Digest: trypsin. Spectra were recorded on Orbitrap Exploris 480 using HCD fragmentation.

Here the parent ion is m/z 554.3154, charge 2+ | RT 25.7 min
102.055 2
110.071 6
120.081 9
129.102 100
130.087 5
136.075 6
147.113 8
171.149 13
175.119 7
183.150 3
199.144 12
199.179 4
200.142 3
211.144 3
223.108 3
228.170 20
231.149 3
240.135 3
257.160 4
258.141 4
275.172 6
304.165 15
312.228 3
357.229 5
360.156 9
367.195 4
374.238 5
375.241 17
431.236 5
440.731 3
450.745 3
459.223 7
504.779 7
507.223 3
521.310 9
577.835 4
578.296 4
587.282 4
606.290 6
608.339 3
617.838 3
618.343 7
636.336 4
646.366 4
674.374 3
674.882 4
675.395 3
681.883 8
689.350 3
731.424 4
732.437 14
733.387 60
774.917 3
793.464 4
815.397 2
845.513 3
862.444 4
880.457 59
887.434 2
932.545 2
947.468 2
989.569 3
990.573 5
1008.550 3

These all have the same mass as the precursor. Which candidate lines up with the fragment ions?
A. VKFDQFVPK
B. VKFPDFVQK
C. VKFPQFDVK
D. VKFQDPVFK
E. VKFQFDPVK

Which one? B, VKFPDFVQK. For the b and y ions, the match counts are 9 for A, 13 for B, 11 for C, 9 for D and 10 for E.

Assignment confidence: 0.99
Annotation:
y1-H2O: 129.102
y6: 733.387
y7: 880.457
b2: 228.170
b3: 375.241
y4: 521.310
imm F: 120.081
int(FPD): 360.156
y1: 147.113
y8++: 504.779
int(PDFV): 459.223
y2: 275.172
y1-NH3: 130.087
y3: 374.238
b3-H2O: 357.229
int(PDFVQ): 587.282
y7-H2O: 862.444
y2-NH3: 258.141
y5: 636.336
y2-H2O: 257.160
y6++: 367.195
int(FPDF): 507.223
b2-NH3: 211.144
y8: 1008.550
y7++: 440.731